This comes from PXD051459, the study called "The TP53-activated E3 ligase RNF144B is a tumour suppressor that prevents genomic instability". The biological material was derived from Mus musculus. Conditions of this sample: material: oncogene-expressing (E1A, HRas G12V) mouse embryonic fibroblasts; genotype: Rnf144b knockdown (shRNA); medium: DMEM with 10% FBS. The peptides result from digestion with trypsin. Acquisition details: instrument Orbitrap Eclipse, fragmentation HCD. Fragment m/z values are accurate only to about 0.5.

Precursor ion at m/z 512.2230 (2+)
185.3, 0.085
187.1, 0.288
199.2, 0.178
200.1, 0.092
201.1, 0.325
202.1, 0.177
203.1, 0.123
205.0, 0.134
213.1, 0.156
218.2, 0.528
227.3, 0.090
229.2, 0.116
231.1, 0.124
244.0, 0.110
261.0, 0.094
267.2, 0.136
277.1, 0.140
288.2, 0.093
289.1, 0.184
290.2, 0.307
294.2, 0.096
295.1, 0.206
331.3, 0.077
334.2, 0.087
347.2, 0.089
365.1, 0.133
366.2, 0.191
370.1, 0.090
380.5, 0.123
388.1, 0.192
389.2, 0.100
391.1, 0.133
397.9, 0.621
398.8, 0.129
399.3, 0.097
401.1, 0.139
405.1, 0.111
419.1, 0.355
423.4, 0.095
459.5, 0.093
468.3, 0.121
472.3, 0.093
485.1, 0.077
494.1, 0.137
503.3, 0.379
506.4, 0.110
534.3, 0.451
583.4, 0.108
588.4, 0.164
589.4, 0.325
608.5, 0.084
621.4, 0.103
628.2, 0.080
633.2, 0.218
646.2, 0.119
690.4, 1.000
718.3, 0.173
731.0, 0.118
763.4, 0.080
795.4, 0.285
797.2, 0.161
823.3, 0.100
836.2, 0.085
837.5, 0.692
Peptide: GEFGVEDDR
Chance of being right: 0.99
Elemental formula: C42H62N12O18
Theoretical neutral mass: 1022.4305 Da
Protein: GRIP and coiled-coil domain-containing protein 1 (Gcc1, Q9D4H2)
Neutral mass: 1022.431 Da
Order not fixed by the main ion series: G1-E2, E6-D7, D8-R9
Matched peaks: 187.1 b2, 290.2 y2, 334.2 b3, 391.1 b4, 419.1 y7^2+, 472.3 b5-H2O, 503.3 precursor-H2O^2+, 534.3 y4, 633.2 y5, 690.4 y6, 837.5 y7